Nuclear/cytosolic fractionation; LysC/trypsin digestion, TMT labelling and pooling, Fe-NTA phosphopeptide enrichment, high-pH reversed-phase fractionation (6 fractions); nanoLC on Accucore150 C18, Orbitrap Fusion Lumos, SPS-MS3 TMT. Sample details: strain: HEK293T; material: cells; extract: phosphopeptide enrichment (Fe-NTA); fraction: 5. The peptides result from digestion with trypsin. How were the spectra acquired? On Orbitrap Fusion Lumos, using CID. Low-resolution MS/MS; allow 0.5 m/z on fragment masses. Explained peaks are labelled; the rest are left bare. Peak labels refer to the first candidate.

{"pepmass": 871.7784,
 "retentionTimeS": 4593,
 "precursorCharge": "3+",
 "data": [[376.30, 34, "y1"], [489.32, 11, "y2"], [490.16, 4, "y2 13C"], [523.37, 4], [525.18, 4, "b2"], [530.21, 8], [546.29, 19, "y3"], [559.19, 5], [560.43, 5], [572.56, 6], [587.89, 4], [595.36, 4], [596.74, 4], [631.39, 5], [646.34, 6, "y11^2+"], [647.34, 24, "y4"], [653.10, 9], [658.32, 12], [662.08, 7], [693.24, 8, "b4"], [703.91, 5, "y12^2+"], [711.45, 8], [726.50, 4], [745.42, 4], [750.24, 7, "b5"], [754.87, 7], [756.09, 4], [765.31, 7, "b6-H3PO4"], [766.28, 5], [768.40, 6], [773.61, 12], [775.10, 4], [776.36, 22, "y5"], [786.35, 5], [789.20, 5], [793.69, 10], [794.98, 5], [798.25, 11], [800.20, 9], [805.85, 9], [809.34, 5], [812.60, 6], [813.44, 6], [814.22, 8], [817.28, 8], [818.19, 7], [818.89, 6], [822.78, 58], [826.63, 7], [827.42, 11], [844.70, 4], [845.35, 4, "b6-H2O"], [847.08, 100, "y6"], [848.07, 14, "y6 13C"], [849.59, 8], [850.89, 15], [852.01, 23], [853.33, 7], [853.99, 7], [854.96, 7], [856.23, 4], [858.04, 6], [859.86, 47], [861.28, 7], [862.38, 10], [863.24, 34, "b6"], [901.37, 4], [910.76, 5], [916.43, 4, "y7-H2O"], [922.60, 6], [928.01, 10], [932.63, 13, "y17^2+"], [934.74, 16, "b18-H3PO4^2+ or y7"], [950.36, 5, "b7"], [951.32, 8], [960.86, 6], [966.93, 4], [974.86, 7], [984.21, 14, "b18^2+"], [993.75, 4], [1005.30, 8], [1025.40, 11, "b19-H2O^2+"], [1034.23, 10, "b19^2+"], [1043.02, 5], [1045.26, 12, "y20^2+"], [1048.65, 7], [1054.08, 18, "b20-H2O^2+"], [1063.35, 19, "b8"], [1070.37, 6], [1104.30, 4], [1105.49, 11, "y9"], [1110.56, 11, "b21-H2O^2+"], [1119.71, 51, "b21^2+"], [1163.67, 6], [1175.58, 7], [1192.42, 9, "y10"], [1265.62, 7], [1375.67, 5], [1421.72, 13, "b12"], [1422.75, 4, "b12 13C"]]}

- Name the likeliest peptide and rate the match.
  (tmt)-QS(ph)PAGISLGSDVSGNSAETGLK(tmt)
Assignment confidence: 99%

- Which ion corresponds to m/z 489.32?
  m/z 489.32 is due to y2, that is, the last 2 residues (LK), charge 1+.

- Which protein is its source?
  AP-4 complex subunit epsilon-1 (AP4E1, Q9UPM8), residues 675 to 696.